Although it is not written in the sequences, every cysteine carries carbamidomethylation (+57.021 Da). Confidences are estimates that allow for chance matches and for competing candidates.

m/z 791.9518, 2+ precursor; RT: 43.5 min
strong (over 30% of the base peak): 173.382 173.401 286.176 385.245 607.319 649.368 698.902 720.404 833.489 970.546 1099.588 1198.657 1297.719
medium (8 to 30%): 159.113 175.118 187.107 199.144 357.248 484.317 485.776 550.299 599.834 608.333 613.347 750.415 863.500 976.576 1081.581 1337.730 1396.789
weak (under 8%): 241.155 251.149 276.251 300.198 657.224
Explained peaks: 159.113 [a2] | 175.118 [y1] | 187.107 [b2] | 199.144 [internal-VV] | 251.149 [internal-HL] | 286.176 [b3] | 357.248 [a4] | 385.245 [b4] | 484.317 [b5] | 485.776 [y8^2] | 550.299 [y4] | 599.834 [y10^2] | 607.319 [y5] | 613.347 [b6] | 649.368 [y11^2] | 698.902 [y12^2] | 720.404 [y6] | 750.415 [b7] | 833.489 [y7] | 863.500 [b8] | 970.546 [y8] | 976.576 [b9] | 1081.581 [y9-H2O] | 1099.588 [y9] | 1198.657 [y10] | 1297.719 [y11] | 1396.789 [y12]
Potential peptides:
1. SVVVVEHLLGFLDR (0.99)
Modified residues: none
Formula: C73H119N19O20
Bond coverage: 10 of 13
Observed mass: 1581.889 Da

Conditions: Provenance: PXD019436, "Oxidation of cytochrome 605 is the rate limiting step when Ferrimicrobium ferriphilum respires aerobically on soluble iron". Biological source: Ferrimicrobium acidiphilum DSM 19497. Experimental condition: run type: fraction series; strain: DSM 19497; material: cells; fraction: basic reverse phase fraction 05. Protease used: trypsin. Tandem mass spectra were obtained on Orbitrap Fusion by means of HCD fragmentation.